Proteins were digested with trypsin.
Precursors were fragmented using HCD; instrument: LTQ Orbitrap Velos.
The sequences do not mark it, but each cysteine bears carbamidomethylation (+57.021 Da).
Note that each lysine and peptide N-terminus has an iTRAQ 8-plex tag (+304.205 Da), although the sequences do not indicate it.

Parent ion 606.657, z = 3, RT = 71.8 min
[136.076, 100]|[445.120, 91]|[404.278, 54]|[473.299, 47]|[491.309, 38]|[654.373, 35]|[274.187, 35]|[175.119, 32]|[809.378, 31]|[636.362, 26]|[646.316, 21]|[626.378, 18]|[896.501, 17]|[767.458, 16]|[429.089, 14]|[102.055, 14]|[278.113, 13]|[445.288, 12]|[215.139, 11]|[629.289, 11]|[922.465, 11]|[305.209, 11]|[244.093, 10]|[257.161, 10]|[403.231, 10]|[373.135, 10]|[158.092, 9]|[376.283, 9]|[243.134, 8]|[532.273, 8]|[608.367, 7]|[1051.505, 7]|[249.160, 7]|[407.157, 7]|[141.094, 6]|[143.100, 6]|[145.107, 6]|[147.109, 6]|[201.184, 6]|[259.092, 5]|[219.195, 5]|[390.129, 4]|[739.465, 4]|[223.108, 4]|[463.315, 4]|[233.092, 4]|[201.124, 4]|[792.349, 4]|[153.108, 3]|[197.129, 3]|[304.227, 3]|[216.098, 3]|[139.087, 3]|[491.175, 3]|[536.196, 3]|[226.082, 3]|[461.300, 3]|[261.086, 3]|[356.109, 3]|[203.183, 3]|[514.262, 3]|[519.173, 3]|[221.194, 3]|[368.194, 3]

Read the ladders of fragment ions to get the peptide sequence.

Precursor at m/z 606.657 and 3+, hence neutral mass 1816.949 Da.

Stepping through the y ions from the C-terminus, beginning from water plus a proton (19.018):
y1 175.119: +156.101 = R
y2 274.187: +99.068 = V
y3 403.231: +129.044 = E
y4 532.273: +129.042 = E
y5 646.316: +114.043 = N
y6 809.378: +163.062 = Y
y7 922.465: +113.087 = L/I
y8 1051.505: +129.040 = E
Remainder from the last y ion to MH+: 766.45 = an unassigned stretch

We read the b series from the N-terminus, starting from a proton (1.007):
b1 404.278: +403.271 = V with the terminal +304.21
b2 491.309: +87.031 = S
b3 654.373: +163.064 = Y
b4 767.458: +113.085 = L/I
b5 896.501: +129.043 = E

Calculated mass 1816.951 Da; matched peptide VSYLEIYNEEVR. Telling L from I takes more than these masses.

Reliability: very strong
Peak identities:
E immonium	102.055
Y immonium	136.076
y1-NH3	158.092
y1	175.119
internal-LE-CO	215.139
internal-NE-CO	216.098
internal-NE-H2O	226.082
internal-LE	243.134
internal-NE	244.093
y2-NH3	257.161
internal-EE	259.092
y2	274.187
internal-YN	278.113
intact tag	305.209
internal-NEE	373.135
a1	376.283
y3	403.231
b1	404.278
internal-YNE	407.157
a2	463.315
b2-H2O	473.299
b2	491.309
y4-H2O	514.262
y4	532.273
internal-YNEE	536.196
a3	626.378
y5-NH3	629.289
b3-H2O	636.362
y5	646.316
b3	654.373
a4	739.465
b4	767.458
y6-NH3	792.349
y6	809.378
b5	896.501
y7	922.465
y8	1051.505